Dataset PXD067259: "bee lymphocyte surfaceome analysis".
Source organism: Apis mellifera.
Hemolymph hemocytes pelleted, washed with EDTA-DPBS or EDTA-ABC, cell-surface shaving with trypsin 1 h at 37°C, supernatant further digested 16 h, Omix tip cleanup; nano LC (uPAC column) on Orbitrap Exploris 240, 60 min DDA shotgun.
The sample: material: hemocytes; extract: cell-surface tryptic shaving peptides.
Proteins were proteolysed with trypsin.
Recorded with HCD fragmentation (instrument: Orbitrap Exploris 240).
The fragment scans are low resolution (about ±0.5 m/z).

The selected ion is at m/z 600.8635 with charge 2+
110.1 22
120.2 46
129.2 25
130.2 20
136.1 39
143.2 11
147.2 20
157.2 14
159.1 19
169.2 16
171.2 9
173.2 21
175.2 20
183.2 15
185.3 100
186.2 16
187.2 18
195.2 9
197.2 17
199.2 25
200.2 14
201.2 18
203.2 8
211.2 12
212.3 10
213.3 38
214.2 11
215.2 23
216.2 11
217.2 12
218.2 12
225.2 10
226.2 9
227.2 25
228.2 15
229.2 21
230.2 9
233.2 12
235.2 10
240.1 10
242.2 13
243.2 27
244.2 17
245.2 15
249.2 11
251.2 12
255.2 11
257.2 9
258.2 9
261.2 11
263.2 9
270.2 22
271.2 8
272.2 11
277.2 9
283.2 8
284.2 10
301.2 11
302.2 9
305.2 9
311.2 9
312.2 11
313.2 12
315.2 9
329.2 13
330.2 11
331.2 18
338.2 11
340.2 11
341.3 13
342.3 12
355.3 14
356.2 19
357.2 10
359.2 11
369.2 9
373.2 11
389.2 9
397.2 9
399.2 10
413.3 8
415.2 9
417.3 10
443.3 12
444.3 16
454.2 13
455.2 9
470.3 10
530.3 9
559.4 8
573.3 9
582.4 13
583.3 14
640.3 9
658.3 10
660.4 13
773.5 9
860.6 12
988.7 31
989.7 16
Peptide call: IVGASLTDILAK
Confidence: high, 99%
Elemental formula: C54H97N13O17
Calculated mass: 1199.7125 Da
Explained intensity: 25%
Protein's organism: Apis mellifera
Cleavage: one end was not made by the enzyme
Residues the ladder does not order: I1-V2
Annotation:
147.2: y1 +K
218.2: y2 +A
331.2: y3 +L
444.3: y4 +I
559.4: y5 +D
660.4: y6 +T
773.5: y7 +L
860.6: y8 +S
988.7: y10 +GA
213.3: b2 +IV
270.2: b3 +G
341.3: b4 +A
201.2: y2-NH3
195.2: b2-H2O
185.3: a2
242.2: a3
989.7: y10 isotope